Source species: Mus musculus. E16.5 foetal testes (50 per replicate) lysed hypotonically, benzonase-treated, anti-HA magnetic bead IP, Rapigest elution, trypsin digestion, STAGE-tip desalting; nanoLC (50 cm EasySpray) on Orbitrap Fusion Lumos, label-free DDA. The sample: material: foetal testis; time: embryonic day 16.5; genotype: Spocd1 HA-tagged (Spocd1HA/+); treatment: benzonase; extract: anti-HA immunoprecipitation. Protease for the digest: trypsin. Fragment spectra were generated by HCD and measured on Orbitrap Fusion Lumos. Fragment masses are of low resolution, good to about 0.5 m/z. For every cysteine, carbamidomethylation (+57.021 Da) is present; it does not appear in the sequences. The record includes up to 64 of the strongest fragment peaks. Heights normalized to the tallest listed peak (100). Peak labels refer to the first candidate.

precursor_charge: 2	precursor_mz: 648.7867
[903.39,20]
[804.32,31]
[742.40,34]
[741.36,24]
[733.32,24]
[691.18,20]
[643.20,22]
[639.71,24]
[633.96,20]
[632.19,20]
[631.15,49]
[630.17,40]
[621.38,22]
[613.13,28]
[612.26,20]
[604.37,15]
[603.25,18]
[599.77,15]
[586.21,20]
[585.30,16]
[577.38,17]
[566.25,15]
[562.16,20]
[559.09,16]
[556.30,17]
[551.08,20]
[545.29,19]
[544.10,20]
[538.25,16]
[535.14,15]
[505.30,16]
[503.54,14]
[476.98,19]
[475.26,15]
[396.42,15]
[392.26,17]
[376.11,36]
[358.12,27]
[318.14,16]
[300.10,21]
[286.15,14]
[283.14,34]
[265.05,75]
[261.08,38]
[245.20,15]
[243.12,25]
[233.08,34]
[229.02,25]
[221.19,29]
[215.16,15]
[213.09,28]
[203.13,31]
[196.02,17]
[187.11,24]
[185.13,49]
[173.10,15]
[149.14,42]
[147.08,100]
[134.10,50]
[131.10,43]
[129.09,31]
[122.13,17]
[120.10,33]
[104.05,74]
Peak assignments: 104.05 [Imm-M]; 134.10 [y1]; 233.08 [a2]; 243.12 [b2-H2O]; 261.08 [b2]; 265.05 [y2]; 358.12 [b3-H2O]; 376.11 [b3]; 505.30 [b4]; 639.71 [prec-H2O++]; 733.32 [b6]; 804.32 [b7]; 903.39 [b8]
Possible sequences:
- FLDELDAVEMD 0.99
Chemical formula: C56H85N11O22S
Mass error: -0.2 ppm
Intensity explained: 28%
Bonds covered: 8 of 10
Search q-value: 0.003
Protein: DNA-directed RNA polymerases I and III subunit RPAC1 (Polr1c, P52432)
Location: 336-346